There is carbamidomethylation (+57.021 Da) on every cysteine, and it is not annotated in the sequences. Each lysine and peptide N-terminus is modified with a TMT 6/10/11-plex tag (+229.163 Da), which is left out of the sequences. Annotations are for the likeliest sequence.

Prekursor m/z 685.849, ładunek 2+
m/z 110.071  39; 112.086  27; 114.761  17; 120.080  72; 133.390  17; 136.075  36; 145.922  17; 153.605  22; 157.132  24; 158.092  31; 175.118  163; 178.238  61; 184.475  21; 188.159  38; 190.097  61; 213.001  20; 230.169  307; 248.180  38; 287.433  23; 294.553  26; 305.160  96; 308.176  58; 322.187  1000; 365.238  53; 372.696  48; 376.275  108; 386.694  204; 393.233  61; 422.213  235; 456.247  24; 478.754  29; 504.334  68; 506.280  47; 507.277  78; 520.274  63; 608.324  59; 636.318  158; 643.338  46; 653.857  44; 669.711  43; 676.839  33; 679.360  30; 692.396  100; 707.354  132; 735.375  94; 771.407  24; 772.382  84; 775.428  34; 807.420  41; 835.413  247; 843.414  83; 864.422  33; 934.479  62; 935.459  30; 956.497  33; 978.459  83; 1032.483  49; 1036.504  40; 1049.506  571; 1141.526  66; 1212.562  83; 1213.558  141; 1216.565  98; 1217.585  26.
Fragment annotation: 112.086 R-NH3 immonium, 120.080 F immonium, 136.075 Y immonium, 158.092 y1-NH3, 175.118 y1, 230.169 tag ion, 305.160 y2-NH3, 322.187 y2, 365.238 a1, 393.233 b1, 507.277 b2, 608.324 a3, 636.318 b3, 676.839 precursor-H2O 2+, 679.360 a4, 707.354 b4, 735.375 y6, 807.420 a5, 835.413 b5, 864.422 y7, 934.479 b6, 978.459 y8, 1032.483 b7-NH3, 1049.506 b7
Top candidate: YNEAQVDFR, very high, 99%
PTMs: only the fixed ones
Cleavages seen: 8 of 8
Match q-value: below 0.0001
From protein: t-SNARE coiled-coil homology domain-containing protein (STX3, A0ABI8AQ71)
Position in protein: 134-142
Species: Felis catus
Apparently also in the isolation window: EFHEAITCM[+15.9949]GMQK, 3+, precursor 686.01. Ions: 376.275 y1, 504.334 y2, 506.280 b2, 643.338 b3, 692.396 y4, 772.382 b4, 843.414 b5, 956.497 b6, 1217.585 b8

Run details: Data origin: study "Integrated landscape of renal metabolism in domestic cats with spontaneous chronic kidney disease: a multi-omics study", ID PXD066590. The sample was sourced from Felis catus. Sample conditions: material: kidney cortex. Proteolytic enzyme: trypsin. The instrument was Orbitrap Fusion Lumos.